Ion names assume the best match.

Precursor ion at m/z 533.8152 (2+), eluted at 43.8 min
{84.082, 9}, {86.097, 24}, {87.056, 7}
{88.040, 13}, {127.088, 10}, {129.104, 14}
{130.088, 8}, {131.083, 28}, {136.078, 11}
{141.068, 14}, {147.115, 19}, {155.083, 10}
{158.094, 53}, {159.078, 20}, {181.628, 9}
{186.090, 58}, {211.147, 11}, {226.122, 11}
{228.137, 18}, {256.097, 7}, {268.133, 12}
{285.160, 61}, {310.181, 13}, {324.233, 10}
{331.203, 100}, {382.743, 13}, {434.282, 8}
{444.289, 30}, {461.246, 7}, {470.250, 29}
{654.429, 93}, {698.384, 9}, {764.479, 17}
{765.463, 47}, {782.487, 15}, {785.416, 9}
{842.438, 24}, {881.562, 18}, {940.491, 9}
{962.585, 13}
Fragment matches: 84.082 is imm(K-NH3), 86.097 is imm(L/I), 87.056 is a1, 129.104 is y1-H2O, 130.088 is y1-NH3, 147.115 is y1, 158.094 is a2, 186.090 is b2, 211.147 is internal PI, 226.122 is internal QP, 228.137 is internal VQ, 268.133 is b3-NH3, 285.160 is b3, 324.233 is internal PIL, 331.203 is y3, 382.743 is y7-H2O^2+, 444.289 is y4, 654.429 is y6, 764.479 is y7-H2O, 765.463 is y7-NH3, 782.487 is y7, 881.562 is y8
Interpretation: NAVQPILPSK
Match probability: 99%
Elemental formula: C48H83N13O14
Calculated monoisotopic mass: 1065.6182 Da
Explained intensity: 73%
Bond coverage: 6 of 9
Residues the ladder does not order: N1-A2, P5-I6, P8-S9

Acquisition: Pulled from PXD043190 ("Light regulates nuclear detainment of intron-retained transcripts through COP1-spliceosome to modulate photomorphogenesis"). The sample was prepared from Arabidopsis thaliana. Recorded for this sample: genotype: DCS2 overexpression (YFP tag); treatment: immunoprecipitation bait DCS2 (YFP tag). Digestion: trypsin. Setup: Orbitrap Fusion, HCD.